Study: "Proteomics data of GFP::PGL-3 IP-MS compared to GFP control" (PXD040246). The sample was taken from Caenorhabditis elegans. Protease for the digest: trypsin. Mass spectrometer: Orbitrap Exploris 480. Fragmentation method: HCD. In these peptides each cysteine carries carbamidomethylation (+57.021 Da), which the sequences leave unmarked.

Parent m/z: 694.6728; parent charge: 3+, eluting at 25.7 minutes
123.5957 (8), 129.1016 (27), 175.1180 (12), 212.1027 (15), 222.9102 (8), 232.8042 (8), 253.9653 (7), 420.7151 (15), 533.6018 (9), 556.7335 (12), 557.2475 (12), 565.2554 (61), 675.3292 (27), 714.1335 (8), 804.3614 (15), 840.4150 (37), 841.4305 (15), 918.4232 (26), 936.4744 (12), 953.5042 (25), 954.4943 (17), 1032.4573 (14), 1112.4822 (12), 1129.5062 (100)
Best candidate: LKTDPNNGLPNNEEELER
Assignment confidence: 90%
PTMs: none
Formula: C86H140N26O34
Error: -2.9 ppm
Share of listed intensity explained: 74%
Protein match: Calcium-transporting ATPase (mca-3, O76832)
Taxon: Caenorhabditis elegans
Residues the ladder does not order: L1-G8, E14-E17
Fragment annotation: {"y1": 175.12, "y5": 675.33, "y6": 804.36, "y7": 918.42, "y8": 1032.46, "y9": 1129.51, "y9^2": 565.26, "b8": 840.42, "b8^2": 420.72, "b9": 953.50, "y9-NH3": 1112.48, "b9-NH3": 936.47, "int(PN)": 212.10}